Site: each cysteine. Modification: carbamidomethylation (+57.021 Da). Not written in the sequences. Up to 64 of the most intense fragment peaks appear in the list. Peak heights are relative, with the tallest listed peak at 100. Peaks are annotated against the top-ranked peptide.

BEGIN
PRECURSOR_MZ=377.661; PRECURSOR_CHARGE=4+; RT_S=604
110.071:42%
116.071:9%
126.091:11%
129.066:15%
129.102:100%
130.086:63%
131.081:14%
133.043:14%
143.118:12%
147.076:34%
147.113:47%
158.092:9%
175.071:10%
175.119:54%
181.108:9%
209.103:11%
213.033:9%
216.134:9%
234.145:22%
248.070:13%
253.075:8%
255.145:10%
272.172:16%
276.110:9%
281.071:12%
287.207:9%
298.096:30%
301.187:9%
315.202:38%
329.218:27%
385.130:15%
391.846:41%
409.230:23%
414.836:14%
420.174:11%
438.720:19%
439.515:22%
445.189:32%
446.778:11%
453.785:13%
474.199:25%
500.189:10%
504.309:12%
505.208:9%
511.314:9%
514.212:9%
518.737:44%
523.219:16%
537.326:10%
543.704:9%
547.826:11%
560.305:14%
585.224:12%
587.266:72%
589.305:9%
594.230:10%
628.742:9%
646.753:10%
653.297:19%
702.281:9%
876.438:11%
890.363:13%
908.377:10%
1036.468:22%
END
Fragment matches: 147.11 [y1 +K] | 234.15 [y2 +S] | 560.31 [y5 +PQT] | 876.44 [y7 +CR] | 438.72 [y7^2+] | 1036.47 [y8 +C] | 518.74 [y8^2+] | 587.27 [y9^2+ +H] | 391.85 [y9^3+] | 445.19 [y10^3+ +C] | 474.20 [y11^3+ +S] | 175.07 [b2 +SS] | 129.10 [y1-H2O] | 130.09 [y1-NH3] | 216.13 [y2-H2O] | 702.28 [y11-NH3^2+] | 628.74 [b10-H2O^2+] | 147.08 [a2] | 248.07 [SC internal] | 298.10 [CH internal] | 385.13 [SCH internal] | 110.07 [immonium H] | 133.04 [immonium C(cam)]
Plausible peptides:
* SSCHCCRPQTSK	0.99

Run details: The sample comes from Homo sapiens. Experimental condition: clinical group: histologically normal; time: adult; material: prostate; extract: SDS-PAGE gel protein fractionation; method: gel fractionation, LTQ Orbitrap Elite; fraction: 21. Digested with trypsin. Fragmentation = HCD.